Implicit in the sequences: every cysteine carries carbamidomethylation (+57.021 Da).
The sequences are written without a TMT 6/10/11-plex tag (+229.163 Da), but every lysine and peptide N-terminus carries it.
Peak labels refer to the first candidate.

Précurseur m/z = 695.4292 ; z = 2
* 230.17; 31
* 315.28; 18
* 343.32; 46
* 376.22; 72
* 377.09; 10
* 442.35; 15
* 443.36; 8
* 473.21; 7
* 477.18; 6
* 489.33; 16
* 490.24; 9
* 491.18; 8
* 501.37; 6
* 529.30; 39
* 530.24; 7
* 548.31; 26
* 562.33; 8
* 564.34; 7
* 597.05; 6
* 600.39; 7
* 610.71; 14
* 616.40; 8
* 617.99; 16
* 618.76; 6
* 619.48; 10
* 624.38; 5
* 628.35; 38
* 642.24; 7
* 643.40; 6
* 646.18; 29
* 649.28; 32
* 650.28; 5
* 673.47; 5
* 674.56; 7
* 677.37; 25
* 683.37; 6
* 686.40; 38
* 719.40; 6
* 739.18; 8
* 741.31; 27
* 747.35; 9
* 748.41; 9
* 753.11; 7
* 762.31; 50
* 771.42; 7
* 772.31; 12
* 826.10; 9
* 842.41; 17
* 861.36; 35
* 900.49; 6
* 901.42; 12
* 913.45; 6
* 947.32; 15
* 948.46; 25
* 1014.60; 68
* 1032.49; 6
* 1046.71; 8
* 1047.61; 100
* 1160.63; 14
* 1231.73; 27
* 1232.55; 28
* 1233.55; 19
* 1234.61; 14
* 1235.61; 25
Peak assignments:
a(1)+: 315.28
b(1)+: 343.32
y(1)+: 376.22
y(1)+ iso1: 377.09
y(2)-H2O+: 473.21
a(2)+: 501.37
b(2)+: 529.30
y(3)+: 548.31
a(3)+: 600.39
b(3)+: 628.35
y(4)+: 649.28
y(4)+ iso1: 650.28
precursor-H2O++: 686.40
b(4)+: 741.31
y(5)+: 762.31
b(5)+: 842.41
y(6)+: 861.36
b(7)+: 1014.60
y(7)+: 1047.61
Rank 1: IWVLTGDK
Match confidence: about even
Also possible: LWVLTGDK [about even]

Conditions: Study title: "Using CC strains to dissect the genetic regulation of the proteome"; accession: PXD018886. Sample: Mus musculus. Sample details: material: liver; strain: Collaborative Cross inbred strains (mixed); mixed: 10 Collaborative Cross mice of both sexes plus pooled reference channel. Digest: trypsin. MS/MS on Orbitrap Fusion Lumos, fragmentation by CID. Fragments were measured at unit resolution, so match them within 0.5 m/z.